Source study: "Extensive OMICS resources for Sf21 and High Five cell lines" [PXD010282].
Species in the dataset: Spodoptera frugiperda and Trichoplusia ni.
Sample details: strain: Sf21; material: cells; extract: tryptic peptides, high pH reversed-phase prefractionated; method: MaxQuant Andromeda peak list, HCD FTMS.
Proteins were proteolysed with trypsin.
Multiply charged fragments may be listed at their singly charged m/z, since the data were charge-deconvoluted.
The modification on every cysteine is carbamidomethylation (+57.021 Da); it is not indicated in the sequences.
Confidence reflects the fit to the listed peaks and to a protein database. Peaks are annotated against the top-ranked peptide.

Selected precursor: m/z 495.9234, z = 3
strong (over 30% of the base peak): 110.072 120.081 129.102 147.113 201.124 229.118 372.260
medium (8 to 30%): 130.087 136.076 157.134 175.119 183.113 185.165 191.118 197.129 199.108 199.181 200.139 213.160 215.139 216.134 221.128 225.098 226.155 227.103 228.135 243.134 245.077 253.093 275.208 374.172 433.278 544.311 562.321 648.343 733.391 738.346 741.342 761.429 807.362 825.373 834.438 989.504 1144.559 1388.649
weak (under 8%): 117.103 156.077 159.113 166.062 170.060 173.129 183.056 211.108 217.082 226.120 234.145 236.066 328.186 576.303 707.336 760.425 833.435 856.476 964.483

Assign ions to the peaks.
110.072 (imm. H); 129.102 (y1-H2O); 130.087 (y1-NH3); 147.113 (y1); 201.124 (a2); 211.108 (b2-H2O); 229.118 (b2); 275.208 (y2); 433.278 (y4); 544.311 (y5-H2O); 562.321 (y5); 738.346 (b7); 807.362 (b8-H2O); 825.373 (b8); 1144.559 (y11)

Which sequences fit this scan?
N[+0.9840]IIHGSDSVESAKK, probability 0.98